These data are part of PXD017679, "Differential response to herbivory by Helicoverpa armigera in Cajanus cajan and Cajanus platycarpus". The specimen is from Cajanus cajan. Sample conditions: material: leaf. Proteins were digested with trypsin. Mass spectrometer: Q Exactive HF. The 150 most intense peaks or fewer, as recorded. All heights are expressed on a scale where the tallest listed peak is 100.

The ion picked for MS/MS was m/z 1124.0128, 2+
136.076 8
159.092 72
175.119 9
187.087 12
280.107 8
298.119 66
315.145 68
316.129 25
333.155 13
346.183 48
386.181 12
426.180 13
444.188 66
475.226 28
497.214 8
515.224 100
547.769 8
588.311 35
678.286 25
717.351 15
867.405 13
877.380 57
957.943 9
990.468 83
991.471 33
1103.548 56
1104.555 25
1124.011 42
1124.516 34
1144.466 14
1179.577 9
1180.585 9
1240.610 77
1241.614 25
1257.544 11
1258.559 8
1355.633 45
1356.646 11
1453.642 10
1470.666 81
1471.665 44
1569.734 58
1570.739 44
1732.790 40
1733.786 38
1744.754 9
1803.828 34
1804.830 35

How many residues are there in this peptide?
Number of residues: 18.

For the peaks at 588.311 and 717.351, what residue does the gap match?
The two peaks differ by 129.040; this matches glutamate (E), residue mass 129.043.

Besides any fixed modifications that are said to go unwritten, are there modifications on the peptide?
Affirmative: acetylation on the N-terminus and carbamidomethylation on C12.

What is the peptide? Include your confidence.
(ac)-SWQAYVDDHLLC(cam)EIEGNR
Estimated probability: 0.99

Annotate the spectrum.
{"136.08": "imm Y", "159.09": "imm W", "175.12": "y1", "298.12": "b2-H2O", "315.15": "internal WQ", "316.13": "b2", "346.18": "y3", "386.18": "internal WQA", "426.18": "b3-H2O", "444.19": "b3", "475.23": "y4", "497.21": "b4-H2O", "515.22": "b4", "588.31": "y5", "678.29": "b5", "717.35": "y6", "877.38": "y7", "957.94": "y16-NH3^2", "990.47": "y8", "991.47": "y8 M+1", "1103.55": "y9", "1104.56": "y9 M+1", "1124.01": "precursor^2", "1124.52": "precursor^2 M+1", "1144.47": "b9", "1240.61": "y10", "1241.61": "y10 M+1", "1257.54": "b10", "1355.63": "y11", "1356.65": "y11 M+1", "1453.64": "y12-NH3", "1470.67": "y12", "1471.67": "y12 M+1", "1569.73": "y13", "1570.74": "y13 M+1", "1732.79": "y14", "1733.79": "y14 M+1", "1803.83": "y15", "1804.83": "y15 M+1"}

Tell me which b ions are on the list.
b2, b3, b4, b5, b9 and b10.

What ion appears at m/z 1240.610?
The signal at m/z 1240.610 corresponds to y10, namely the last 10 residues (HLLCEIEGNR), charge 1+.

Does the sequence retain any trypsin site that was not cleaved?
None were missed.